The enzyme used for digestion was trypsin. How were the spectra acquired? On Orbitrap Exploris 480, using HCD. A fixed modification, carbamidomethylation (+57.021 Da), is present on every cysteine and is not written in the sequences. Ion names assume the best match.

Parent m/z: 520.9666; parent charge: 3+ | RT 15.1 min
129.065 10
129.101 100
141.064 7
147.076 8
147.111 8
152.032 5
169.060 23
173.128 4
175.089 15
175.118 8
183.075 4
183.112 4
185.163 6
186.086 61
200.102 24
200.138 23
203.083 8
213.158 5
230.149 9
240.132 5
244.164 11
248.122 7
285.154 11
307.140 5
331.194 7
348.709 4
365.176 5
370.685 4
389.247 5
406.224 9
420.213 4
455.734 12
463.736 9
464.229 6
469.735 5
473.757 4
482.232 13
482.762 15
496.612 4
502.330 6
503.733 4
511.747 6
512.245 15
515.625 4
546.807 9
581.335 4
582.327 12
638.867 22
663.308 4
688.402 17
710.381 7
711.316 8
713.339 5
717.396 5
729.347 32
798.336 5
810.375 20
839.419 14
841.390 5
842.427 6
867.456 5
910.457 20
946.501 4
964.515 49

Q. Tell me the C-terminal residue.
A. Glutamine, i.e. Q.

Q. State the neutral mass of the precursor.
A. The calculation (m/z − 1.00728) × 3 returns 1559.878 Da.

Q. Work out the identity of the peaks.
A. 147.076 (y1); 248.122 (y2); 482.232 (y4); 867.456 (y8); 964.515 (y9); 482.762 (y9²⁺); 546.807 (y10²⁺); 582.327 (y11²⁺); 638.867 (y12²⁺); 688.402 (y13²⁺); 186.086 (b2); 285.154 (b3); 129.065 (y1-H2O); 946.501 (y9-H2O); 473.757 (y9-H2O²⁺); 169.060 (b2-NH3)

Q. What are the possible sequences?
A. GQVLAKPGSIKPHTQ, 0.99